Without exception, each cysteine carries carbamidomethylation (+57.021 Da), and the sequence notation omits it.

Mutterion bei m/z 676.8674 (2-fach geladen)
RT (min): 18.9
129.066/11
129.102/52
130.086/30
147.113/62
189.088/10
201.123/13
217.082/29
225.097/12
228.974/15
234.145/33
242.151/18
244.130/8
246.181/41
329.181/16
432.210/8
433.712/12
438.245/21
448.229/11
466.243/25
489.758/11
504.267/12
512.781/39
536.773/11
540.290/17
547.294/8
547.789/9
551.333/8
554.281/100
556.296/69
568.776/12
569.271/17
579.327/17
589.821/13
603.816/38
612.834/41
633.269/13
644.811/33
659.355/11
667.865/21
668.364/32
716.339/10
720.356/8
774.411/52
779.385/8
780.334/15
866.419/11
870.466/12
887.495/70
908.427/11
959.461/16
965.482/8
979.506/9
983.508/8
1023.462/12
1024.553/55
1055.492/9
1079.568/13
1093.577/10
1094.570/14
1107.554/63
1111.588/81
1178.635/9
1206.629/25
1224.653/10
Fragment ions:
- 147.113: y1
- 246.181: y2
- 504.267: y4
- 774.411: y6
- 887.495: y7
- 1024.553: y8
- 512.781: y8 2+
- 1111.588: y9
- 556.296: y9 2+
- 612.834: y10 2+
- 129.066: b2
- 242.151: b3
- 329.181: b4
- 466.243: b5
- 579.327: b6
- 489.758: b9 2+
- 1107.554: b10
- 554.281: b10 2+
- 1206.629: b11
- 603.816: b11 2+
- 129.102: y1-H2O
- 130.086: y1-NH3
- 870.466: y7-NH3
- 1093.577: y9-H2O
- 547.294: y9-H2O 2+
- 547.789: y9-NH3 2+
- 448.229: b5-H2O
- 438.245: a5
- 551.333: a6
- 1178.635: a11
- 667.865: prec-H2O 2+
- 201.123: int. IS
- 225.097: int. SH
- 668.364: prec-H2O 2+ 13C
Peptide: GAISHINREEVK
Match confidence: firm
Formula: C57H97N19O19 | Theoretical neutral mass: 1351.7208 Da | Precursor error: -0.4 ppm | Matched intensity: 73% | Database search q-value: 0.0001 | Precursor neutral mass: 1351.720 Da | Stretches of unproven order: G1-A2, N7-R8

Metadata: Sample conditions: organism: Metallosphaera javensis; material: whole cells; treatment: none (host monoculture). The enzyme used for digestion was trypsin. These are HCD spectra acquired on Orbitrap Exploris 480.